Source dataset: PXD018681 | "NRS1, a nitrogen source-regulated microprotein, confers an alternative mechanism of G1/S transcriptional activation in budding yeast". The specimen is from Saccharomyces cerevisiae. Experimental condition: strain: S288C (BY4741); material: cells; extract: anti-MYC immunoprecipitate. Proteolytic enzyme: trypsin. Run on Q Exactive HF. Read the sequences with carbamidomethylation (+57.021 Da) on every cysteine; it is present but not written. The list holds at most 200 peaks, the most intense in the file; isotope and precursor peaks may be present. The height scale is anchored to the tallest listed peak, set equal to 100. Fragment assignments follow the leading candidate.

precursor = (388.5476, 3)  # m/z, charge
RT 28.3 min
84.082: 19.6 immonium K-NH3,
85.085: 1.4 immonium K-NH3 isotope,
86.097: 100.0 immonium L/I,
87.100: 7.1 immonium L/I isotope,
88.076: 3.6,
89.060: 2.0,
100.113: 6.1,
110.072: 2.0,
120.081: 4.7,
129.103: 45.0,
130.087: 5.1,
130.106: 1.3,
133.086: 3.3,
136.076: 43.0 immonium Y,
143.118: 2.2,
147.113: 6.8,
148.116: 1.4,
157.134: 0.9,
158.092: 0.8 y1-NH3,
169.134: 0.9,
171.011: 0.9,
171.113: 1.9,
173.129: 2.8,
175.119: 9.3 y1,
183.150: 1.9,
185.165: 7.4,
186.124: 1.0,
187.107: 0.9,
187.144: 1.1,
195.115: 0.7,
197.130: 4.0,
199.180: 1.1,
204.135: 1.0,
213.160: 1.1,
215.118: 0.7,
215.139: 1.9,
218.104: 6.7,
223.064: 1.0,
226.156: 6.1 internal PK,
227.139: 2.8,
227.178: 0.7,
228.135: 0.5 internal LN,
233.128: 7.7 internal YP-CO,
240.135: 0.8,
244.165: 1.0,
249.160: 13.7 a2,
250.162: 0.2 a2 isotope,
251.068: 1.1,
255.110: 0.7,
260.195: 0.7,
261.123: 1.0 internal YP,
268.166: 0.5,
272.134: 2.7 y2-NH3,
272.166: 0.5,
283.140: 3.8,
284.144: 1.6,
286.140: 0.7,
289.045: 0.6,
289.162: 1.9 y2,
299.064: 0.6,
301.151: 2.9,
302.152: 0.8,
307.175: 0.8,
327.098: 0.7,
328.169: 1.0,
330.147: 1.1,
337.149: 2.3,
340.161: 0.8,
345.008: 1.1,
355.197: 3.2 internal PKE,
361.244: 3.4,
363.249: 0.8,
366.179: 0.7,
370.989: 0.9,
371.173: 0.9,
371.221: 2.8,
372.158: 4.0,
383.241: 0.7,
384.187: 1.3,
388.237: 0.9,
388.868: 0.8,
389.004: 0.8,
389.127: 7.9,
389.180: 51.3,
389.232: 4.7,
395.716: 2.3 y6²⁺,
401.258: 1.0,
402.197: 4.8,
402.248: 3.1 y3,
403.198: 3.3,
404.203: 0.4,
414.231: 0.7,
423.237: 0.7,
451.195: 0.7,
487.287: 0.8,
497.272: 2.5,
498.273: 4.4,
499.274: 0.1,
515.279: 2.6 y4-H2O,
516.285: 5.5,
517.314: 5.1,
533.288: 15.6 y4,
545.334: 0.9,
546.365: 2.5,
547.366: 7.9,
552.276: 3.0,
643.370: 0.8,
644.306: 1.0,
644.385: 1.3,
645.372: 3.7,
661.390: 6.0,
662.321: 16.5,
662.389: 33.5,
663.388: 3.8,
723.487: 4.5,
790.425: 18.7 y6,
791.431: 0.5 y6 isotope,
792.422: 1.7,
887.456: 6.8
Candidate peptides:
  IYPKEMLNR (confidence 0.99)
Modifications: none
Calculated monoisotopic mass: 1162.6169 Da
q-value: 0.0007
Protein match: V-type proton ATPase subunit B (VMA2, P16140)
Protein positions: 467-475
Neutral mass: 1162.621 Da
Order not shown by the fragments: I1-P3, K4-E5